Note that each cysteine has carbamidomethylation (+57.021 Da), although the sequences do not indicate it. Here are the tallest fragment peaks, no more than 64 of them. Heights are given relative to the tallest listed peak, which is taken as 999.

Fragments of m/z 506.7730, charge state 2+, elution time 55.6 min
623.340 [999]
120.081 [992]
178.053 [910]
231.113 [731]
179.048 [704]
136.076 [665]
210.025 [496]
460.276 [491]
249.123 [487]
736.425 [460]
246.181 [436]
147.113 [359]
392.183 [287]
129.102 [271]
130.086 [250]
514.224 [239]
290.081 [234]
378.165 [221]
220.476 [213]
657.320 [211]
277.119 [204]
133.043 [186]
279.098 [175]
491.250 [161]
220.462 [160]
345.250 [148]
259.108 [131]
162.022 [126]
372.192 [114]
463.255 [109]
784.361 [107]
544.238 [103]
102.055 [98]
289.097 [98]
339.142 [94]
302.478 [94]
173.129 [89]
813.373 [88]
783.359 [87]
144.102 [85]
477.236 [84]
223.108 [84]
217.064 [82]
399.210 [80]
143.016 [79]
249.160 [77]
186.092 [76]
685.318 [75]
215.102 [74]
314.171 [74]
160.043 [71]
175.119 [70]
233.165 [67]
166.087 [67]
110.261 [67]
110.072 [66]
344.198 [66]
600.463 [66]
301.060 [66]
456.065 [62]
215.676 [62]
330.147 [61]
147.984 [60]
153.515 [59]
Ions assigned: 147.113 = y1, 246.181 = y2, 345.250 = y3, 460.276 = y4, 623.340 = y5, 736.425 = y6, 277.119 = b2, 129.102 = y1-H2O, 130.086 = y1-NH3, 259.108 = b2-H2O, 372.192 = b3-H2O, 102.055 = a1, 249.123 = a2, 215.102 = DV internal, 279.098 = YD internal, 314.171 = DVV internal, 378.165 = YDV internal, 392.183 = LYD internal, 477.236 = YDVV internal, 491.250 = LYDV internal, 120.081 = immonium F, 136.076 = immonium Y
Assignment: EFLYDVVK
Conf.: 99%
Modified residues: none | Molecular formula: C49H73N9O14 | Calculated mass: 1011.5277 Da | Explained intensity: 52% | Bonds covered: 6 of 7 | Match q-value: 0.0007 | Protein: Collagen alpha-3(VI) chain (COL6A3, P12111) | Organism: Homo sapiens

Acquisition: Sample source (organism): Homo sapiens. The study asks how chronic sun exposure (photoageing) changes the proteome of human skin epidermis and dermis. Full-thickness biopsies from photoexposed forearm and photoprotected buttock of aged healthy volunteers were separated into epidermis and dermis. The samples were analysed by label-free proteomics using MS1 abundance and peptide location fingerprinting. Protease used: trypsin. The mass spectrometer used for acquisition was Q Exactive.